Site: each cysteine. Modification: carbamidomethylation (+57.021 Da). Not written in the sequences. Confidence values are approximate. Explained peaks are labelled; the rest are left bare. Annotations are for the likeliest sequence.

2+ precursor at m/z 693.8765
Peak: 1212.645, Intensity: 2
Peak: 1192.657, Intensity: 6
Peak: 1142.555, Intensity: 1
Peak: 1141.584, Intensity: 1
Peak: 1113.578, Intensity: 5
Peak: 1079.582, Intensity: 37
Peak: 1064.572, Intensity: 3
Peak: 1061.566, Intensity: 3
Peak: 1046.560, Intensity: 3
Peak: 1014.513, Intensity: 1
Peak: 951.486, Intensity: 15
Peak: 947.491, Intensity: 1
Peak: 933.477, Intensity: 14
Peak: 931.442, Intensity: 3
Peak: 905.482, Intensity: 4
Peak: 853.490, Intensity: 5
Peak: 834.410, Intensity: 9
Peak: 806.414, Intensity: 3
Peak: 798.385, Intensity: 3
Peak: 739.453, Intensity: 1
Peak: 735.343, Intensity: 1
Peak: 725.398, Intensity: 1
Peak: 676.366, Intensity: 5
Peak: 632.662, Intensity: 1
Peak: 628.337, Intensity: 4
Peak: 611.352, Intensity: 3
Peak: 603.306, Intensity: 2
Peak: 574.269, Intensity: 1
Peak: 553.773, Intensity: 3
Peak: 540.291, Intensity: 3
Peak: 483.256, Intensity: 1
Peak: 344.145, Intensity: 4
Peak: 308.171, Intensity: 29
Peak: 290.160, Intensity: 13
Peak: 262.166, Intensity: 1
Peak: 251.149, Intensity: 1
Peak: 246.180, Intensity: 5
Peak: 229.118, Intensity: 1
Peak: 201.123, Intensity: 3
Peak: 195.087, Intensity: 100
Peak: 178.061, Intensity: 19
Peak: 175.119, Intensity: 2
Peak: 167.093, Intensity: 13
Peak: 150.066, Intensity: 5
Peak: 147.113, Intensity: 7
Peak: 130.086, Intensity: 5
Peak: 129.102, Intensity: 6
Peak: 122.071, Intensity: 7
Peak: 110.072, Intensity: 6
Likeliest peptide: unidentified
Observed mass: 1385.738 Da

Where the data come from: Sample: Arabidopsis thaliana. Conditions of this sample: material: seedlings, 3 days old; strain: Col-0; genotype: pACTIN2::FLAG-eL18y transgenic; extract: anti-FLAG immunoprecipitate; method: in-gel digest, nanoLC-MS/MS Q Exactive. Proteolysis was carried out with trypsin. Fragmented using HCD.